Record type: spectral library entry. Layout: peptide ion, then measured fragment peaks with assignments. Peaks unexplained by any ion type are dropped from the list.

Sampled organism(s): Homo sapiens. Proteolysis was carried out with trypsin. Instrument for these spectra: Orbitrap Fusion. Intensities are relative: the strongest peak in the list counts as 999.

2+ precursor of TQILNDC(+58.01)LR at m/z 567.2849
175.12 284 y1
212.10 116 b2-H2O
213.09 54 b2-NH3
230.11 833 b2
288.20 53 y2
343.20 179 b3
391.09 47 NDC(+58.01) internal
449.22 173 y3
564.25 99 y4
661.26 75 y5-NH3
678.29 428 y5
791.38 885 y6
904.46 999 y7
1015.51 91 y8-NH3
Confidence in the match: 99%

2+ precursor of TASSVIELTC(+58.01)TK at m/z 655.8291
129.10 173 y1-H2O
130.09 52 y1-NH3
145.10 755 a2
147.11 106 y1
159.08 57 AS internal
173.09 663 b2
187.11 56 SV internal
215.14 47 LT internal
242.12 54 b3-H2O
243.13 69 IE internal
248.16 85 y2
260.13 99 b3
329.15 210 b4-H2O
409.18 228 y3
428.22 139 b5-H2O
446.23 80 b5
510.23 310 y4
623.31 317 y5
734.34 71 y6-H2O
752.36 556 y6
847.43 39 y7-H2O
865.44 999 y7
964.51 317 y8
1051.55 249 y9
1138.57 563 y10
Confidence in the match: 99%